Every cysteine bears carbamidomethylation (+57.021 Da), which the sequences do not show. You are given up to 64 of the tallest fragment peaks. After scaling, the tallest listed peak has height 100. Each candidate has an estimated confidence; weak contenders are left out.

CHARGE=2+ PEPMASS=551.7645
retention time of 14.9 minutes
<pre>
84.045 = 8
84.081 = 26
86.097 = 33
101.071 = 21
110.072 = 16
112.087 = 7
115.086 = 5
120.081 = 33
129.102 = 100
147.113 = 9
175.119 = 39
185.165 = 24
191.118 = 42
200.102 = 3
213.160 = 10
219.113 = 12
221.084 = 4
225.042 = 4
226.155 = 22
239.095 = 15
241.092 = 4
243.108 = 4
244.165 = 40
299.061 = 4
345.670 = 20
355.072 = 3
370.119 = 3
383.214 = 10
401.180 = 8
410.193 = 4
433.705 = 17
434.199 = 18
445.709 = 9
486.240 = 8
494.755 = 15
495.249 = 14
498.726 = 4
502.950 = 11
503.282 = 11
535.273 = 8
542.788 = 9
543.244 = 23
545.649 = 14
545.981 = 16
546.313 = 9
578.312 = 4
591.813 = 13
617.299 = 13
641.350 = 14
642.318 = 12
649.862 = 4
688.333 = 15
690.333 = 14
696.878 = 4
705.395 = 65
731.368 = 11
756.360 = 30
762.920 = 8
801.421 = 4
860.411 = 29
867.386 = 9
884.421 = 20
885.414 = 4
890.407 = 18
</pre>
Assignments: 175.119 (y1+ +R), 383.214 (y3+ +AH), 543.244 (y4+ +C), 642.318 (y5+ +V), 756.360 (y6+ +N), 884.421 (y7+ +Q), 219.113 (b2+ +AF), 867.386 (y7-NH3+), 434.199 (y7-NH3++), 191.118 (a2+), 84.045 (imm. Q-NH3), 101.071 (imm. Q), 110.072 (imm. H), 112.087 (imm. R-NH3), 120.081 (imm. F)
Sequences that fit:
#1 AFQNVCAHR 0.99
Modifications: only the fixed ones | Explained intensity: 30% | Backbone bonds with an ion: 6 of 8 | From protein: Ring hydroxylating dioxygenase alpha-subunit (FRAAL5337, Q0REY2) | Taxon: Frankia alni | Order taken from the database: A1-F2, A7-H8

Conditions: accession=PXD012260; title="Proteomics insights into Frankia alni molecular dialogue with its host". Source species: Frankia alni ACN14a. Recorded for this sample: strain: ACN14a. For digestion, trypsin was used. The mass spectrometer used for acquisition was Q Exactive.